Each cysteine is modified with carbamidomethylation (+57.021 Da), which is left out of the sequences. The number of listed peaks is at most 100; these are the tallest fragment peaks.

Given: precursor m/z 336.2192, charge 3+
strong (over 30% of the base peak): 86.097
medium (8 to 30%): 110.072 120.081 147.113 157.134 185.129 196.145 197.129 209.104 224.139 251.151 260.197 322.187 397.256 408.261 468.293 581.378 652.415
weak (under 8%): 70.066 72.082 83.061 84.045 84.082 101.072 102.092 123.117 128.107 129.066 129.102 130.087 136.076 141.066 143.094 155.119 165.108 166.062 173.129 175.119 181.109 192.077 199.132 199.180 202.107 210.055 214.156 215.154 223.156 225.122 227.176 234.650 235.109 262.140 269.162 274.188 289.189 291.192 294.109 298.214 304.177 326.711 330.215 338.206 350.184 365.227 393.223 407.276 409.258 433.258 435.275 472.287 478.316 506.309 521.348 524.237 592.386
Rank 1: QLLALAHLK, probability 0.99
Mods: none
Theoretical neutral mass: 1005.6335 Da
Precursor error: +2.3 ppm
Cleavages seen: 6 of 8
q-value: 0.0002
Source protein: beta-N-acetylhexosaminidase (hex-2, G5EFL1)
Position in protein: 279-287
Precursor neutral mass: 1005.636 Da
Fragment assignments: 147.113 = y1, 260.197 = y2, 397.256 = y3, 199.132 = y3^2+, 468.293 = y4, 234.650 = y4^2+, 581.378 = y5, 291.192 = y5^2+, 652.415 = y6, 326.711 = y6^2+, 129.102 = y1-H2O, 130.087 = y1-NH3, 224.139 = b2-H2O, 225.122 = b2-NH3, 338.206 = b3-NH3, 408.261 = b4-H2O, 521.348 = b5-H2O, 592.386 = b6-H2O, 365.227 = b7-H2O^2+, 101.072 = a1, 214.156 = a2, 330.215 = parent-H2O^3+, 157.134 = int. LA-CO, 181.109 = int. AH-CO, 185.129 = int. LA, 199.180 = int. LL-CO, 209.104 = int. AH, 223.156 = int. HL-CO, 227.176 = int. LL, 251.151 = int. HL, 298.214 = int. LLA, 322.187 = int. LAH, 393.223 = int. ALAH, 435.275 = int. LAHL, 84.045 = immonium Q-NH3, 84.082 = immonium K-NH3, 86.097 = immonium L/I, 110.072 = immonium H

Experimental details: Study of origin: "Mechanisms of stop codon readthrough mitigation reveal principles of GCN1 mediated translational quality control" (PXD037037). Organisms in this study: Caenorhabditis elegans and Homo sapiens. Digestion enzyme: trypsin. Fragment spectra were generated by HCD and measured on Q Exactive HF.